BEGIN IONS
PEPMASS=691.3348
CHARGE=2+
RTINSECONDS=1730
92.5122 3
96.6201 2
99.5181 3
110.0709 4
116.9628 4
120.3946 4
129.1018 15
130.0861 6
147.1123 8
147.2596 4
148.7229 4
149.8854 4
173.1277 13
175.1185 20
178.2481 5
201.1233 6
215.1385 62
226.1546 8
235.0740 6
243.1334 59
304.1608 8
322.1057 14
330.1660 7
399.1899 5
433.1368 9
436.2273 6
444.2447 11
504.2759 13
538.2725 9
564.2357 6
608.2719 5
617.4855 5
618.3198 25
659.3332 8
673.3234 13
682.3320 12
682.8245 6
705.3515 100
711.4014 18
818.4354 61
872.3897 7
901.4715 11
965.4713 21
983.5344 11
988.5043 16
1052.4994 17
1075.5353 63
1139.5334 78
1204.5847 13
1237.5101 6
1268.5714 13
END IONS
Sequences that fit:
1. IESSM[+15.9949]ISNSIER | 0.99
Modifications: oxidation on M5; Formula: C55H96N16O23S; Matched intensity: 79%; Backbone bonds with an ion: 10 of 11; Measured neutral mass: 1380.655 Da; Residues the ladder does not order: S9-I10
Labelled peaks:
175.1185: y1
304.1608: y2
504.2759: y4
618.3198: y5
705.3515: y6
818.4354: y7
965.4713: y8
1052.4994: y9
1139.5334: y10
1268.5714: y11
243.1334: b2
330.1660: b3
564.2357: b5
901.4715: y8-CH4SO
988.5043: y9-CH4SO
1075.5353: y10-CH4SO
1204.5847: y11-CH4SO
399.1899: b4-H2O
215.1385: a2
659.3332: prec-CH4SO++
682.3320: prec-H2O++
682.8245: prec-NH3++
173.1277: int(IS-CO)
201.1233: int(IS)
235.0740: int(SM[+15.9949])
322.1057: int(SSM[+15.9949])

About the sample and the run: Sampled organism(s): Prevotella intermedia ATCC 25611 = DSM 20706. Conditions of this sample: strain: ATCC 25611. The proteins were cleaved with trypsin. Tandem mass spectra were obtained on Orbitrap Fusion Lumos.